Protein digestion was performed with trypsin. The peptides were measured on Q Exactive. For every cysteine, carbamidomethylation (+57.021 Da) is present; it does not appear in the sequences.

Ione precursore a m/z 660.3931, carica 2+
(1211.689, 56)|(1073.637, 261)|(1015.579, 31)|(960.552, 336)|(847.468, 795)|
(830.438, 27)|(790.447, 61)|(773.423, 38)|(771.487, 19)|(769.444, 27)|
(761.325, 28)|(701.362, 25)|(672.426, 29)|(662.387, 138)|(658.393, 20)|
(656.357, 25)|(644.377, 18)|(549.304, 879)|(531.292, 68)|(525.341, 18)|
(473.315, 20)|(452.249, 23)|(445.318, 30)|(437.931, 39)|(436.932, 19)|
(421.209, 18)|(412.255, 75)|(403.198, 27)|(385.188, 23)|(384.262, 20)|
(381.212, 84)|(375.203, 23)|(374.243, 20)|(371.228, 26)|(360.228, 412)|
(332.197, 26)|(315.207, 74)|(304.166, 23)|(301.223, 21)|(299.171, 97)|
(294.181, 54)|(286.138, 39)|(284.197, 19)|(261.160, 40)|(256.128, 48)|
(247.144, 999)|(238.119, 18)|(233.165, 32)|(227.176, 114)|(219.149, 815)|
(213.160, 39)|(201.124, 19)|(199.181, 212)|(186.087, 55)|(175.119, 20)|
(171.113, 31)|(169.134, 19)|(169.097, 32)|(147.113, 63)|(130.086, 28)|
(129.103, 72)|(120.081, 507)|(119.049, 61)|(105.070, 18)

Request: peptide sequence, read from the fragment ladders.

The precursor, m/z 660.3931 with charge state 2+, has neutral mass 1318.772 Da.

y-ion ladder, read starting at the C-terminus, from H2O plus a proton (19.018):
y1 147.113: +128.095 = K
y2 294.181: +147.068 = F
y3 381.212: +87.031 = S
y4 452.249: +71.037 = A
y5 549.304: +97.055 = P
y6 662.387: +113.083 = L/I
y7 790.447: +128.060 = Q
y8 847.468: +57.021 = G
y9 960.552: +113.084 = L/I
y10 1073.637: +113.085 = L/I
Step from the final y ion to the whole peptide (MH+): 246.14 = a gap (could be F + V, in either order)

b ladder (N-terminus first), start = proton (1.007):
b2 247.144: +246.137 = a gap (could be F + V, in either order)
b3 360.228: +113.084 = L/I
b4 473.315: +113.087 = L/I
b6 658.393: +185.078 = a gap (could be A + N, or G + Q, in either order)

These steps get as far as [gap 246.137]LLGQLPASFK, leaving the gaps open. Read L as L or I.

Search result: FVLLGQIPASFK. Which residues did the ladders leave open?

246.137 = FV (calculated 246.137)
Whole peptide: calculated 1318.765 Da, measured 1318.772.

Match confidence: high, 99%
Marked peaks: b2 at 247.144, y5 at 549.304, a2 at 219.149, y8 at 847.468, imm. F at 120.081, b3 at 360.228, y9 at 960.552, y10 at 1073.637, int. LL-28 at 199.181, y6 at 662.387, int. LL at 227.176, int. LGQ at 299.171, y3 at 381.212, int. LLGQ at 412.255, y1-18 at 129.103, y5-18 at 531.292, y1 at 147.113, y7 at 790.447, int. GQ at 186.087, y2 at 294.181, int. PAS at 256.128, int. VL at 213.160, y7-17 at 773.423, int. PA at 169.097, int. LG at 171.113, a4 at 445.318, y1-17 at 130.086, y8-17 at 830.438, int. PASF at 403.198, y4 at 452.249, b4 at 473.315, b6 at 658.393, int. LLG at 284.197, int. PAS-18 at 238.119, y6-18 at 644.377